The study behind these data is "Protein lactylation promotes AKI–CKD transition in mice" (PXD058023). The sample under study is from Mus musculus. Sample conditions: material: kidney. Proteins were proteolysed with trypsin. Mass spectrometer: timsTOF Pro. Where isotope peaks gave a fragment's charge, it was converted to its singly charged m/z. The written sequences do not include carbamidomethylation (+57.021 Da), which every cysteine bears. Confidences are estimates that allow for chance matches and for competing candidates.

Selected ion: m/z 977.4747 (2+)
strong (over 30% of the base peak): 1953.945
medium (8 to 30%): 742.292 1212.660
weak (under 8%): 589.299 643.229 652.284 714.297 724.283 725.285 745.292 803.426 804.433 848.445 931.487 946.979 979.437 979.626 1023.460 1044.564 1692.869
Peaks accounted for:
589.30  y5
803.43  y6
931.49  y7
1044.56  y8
1212.66  y10
1692.87  y14
643.23  b5
742.29  b6
1023.46  b9
724.28  b6-H2O
714.30  a6
1953.95  p
Sequences that fit:
1) TCFSM[+15.9949]VPALQK[+86.0368]ELDGR | 40%
2) another sequence or form | 60%